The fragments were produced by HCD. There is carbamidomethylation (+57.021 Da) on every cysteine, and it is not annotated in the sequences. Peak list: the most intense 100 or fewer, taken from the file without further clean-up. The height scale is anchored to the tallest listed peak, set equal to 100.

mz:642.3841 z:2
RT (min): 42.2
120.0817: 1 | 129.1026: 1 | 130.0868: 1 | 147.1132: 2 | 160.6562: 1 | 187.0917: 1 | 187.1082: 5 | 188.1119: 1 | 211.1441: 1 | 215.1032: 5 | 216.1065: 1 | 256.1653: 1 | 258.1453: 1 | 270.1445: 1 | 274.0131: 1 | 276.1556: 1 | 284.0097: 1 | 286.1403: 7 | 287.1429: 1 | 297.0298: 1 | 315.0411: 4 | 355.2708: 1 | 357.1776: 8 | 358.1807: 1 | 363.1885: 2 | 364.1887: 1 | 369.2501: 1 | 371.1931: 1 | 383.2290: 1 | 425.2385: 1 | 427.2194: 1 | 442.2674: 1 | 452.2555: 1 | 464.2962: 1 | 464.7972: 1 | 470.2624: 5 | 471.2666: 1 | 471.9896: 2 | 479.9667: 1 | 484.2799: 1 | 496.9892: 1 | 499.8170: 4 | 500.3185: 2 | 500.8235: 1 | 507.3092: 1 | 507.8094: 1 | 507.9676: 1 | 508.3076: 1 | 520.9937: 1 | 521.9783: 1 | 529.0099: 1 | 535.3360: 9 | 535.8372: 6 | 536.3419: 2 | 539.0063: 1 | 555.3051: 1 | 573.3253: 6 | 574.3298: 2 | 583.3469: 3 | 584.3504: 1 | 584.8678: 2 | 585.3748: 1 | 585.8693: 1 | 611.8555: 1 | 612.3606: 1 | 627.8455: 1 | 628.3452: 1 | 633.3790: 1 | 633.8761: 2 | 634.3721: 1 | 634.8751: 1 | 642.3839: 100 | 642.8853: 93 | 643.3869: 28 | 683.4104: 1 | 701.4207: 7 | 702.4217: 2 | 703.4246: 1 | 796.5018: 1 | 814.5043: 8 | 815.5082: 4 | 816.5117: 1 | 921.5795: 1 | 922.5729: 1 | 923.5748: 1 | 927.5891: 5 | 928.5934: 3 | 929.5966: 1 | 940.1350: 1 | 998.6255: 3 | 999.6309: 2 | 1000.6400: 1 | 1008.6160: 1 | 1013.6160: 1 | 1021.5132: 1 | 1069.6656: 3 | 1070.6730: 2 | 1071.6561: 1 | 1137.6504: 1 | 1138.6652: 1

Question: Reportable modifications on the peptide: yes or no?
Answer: No.

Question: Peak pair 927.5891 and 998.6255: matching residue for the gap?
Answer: The match is alanine (A): gap 71.0364, residue mass 71.0371.

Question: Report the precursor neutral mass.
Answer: The calculation (m/z − 1.00728) × 2 returns 1282.754 Da.

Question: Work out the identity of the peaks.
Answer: 129.1026 y1-H2O+, 130.0868 y1-NH3+, 147.1132 y1+, 187.1082 a2+, 188.1119 a2+ iso1, 211.1441 int PI, 215.1032 b2+, 216.1065 b2+ iso1, 256.1653 int AAL, 258.1453 a3+, 276.1556 y2+, 286.1403 b3+, 287.1429 b3+ iso1, 355.2708 int LLK, 357.1776 b4+, 358.1807 b4+ iso1, 363.1885 y3+, 364.1887 y3+ iso1, 369.2501 int AALL, 427.2194 int PISE, 442.2674 a5+, 452.2555 b5-H2O+, 464.2962 y8++, 464.7972 y8++ iso1, 470.2624 b5+, 471.2666 b5+ iso1, 499.8170 y9++, 500.3185 y9++ iso1, 500.8235 y9++ iso2, 535.3360 y10++, 535.8372 y10++ iso1, 536.3419 y10++ iso2, 573.3253 y5+, 574.3298 y5+ iso1, 583.3469 b6+, 584.3504 b6+ iso1, 584.8678 y11++, 585.3748 y11++ iso1, 633.3790 precursor-H2O++, 633.8761 precursor-NH3++, 634.3721 precursor-NH3++ iso1, 634.8751 precursor-NH3++ iso2, 642.3839 precursor++, 642.8853 precursor++ iso1, 643.3869 precursor++ iso2, 683.4104 y6-H2O+, 701.4207 y6+, 702.4217 y6+ iso1, 703.4246 y6+ iso2, 796.5018 y7-H2O+, 814.5043 y7+, 815.5082 y7+ iso1, 816.5117 y7+ iso2, 921.5795 b9+, 927.5891 y8+, 928.5934 y8+ iso1, 929.5966 y8+ iso2, 998.6255 y9+, 999.6309 y9+ iso1, 1000.6400 y9+ iso2, 1008.6160 b10+, 1069.6656 y10+, 1070.6730 y10+ iso1, 1137.6504 b11+

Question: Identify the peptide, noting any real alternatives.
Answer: DVAALLKPISEK
Probability: 99%

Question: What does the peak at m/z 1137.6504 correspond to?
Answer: m/z 1137.6504 corresponds to b11+, i.e. the first 11 residues (DVAALLKPISE), charge 1+.